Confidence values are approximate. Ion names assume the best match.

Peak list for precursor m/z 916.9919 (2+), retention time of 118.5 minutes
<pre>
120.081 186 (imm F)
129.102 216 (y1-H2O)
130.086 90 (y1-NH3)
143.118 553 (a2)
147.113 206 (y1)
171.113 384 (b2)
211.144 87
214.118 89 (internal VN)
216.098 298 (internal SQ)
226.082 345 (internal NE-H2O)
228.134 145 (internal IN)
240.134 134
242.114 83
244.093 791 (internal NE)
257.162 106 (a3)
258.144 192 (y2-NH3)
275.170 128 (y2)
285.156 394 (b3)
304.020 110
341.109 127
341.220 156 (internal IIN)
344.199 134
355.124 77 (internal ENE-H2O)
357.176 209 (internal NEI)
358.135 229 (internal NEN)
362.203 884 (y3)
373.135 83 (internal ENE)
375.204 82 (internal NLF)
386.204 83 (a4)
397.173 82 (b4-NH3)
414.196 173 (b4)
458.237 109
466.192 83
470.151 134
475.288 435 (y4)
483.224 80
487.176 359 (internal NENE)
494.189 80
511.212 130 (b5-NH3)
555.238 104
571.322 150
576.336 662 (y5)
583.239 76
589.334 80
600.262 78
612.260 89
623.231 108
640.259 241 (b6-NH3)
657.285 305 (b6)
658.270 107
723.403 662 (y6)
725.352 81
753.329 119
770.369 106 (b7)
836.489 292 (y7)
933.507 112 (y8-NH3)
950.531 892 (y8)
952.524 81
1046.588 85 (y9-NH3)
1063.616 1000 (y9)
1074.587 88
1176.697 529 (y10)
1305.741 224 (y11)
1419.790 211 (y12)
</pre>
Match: AVNENEIINLFTLSQK [very strong]
Molecular formula: C81H133N21O27
Monoisotopic mass: 1831.9680 Da
Cleavages seen: 14 of 15
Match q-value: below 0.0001
Protein: D-lactate dehydrogenase (cytochrome) (HCBAA847_2221, A0AAI8MQB9)
Precursor neutral mass: 1831.969 Da
Residues whose order the peaks leave open: A1-V2

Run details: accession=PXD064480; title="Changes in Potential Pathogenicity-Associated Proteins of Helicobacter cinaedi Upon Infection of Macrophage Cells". The sample was taken from Helicobacter cinaedi CCUG 18818 = ATCC BAA-847. Sample details: strain: ATCC BAA-847. Digestion was done with trypsin. Measurements were performed with Q Exactive HF as the instrument.